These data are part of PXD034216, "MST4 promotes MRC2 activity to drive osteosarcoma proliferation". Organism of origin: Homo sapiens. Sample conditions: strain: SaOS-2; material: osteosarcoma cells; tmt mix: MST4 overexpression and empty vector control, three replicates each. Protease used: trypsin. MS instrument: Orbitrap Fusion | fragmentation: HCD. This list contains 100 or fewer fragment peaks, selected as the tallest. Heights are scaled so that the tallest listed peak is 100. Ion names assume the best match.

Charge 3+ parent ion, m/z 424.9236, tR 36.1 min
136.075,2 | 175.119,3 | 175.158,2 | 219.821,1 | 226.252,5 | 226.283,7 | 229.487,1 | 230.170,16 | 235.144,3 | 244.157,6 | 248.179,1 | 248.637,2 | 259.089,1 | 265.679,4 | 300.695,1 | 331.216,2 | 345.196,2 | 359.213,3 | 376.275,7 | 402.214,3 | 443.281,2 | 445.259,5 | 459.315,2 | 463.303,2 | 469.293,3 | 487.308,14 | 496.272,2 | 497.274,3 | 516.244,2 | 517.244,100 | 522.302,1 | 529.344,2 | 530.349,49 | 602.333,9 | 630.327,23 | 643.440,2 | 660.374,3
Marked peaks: b3 at 517.244, y3 at 530.349, b4 at 630.327, tag ion at 230.170, a4 at 602.333, y1 at 376.275, y3++ at 265.679, b2 at 402.214, y4 at 643.440, b1 at 345.196, y2 at 459.315
Candidate: [+229.1629]-DGDLIAT[-18.0106]K[+229.1629] (prob. 90%)
PTMs: a TMT 6/10/11-plex tag on the N-terminus, dehydration on T7 and a TMT 6/10/11-plex tag on K8; Formula: C51[13C]8H99N11[15N]2O17; Explained intensity: 73%; Cleavages seen: 7 of 7; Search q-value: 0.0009; Residues whose order the peaks leave open: none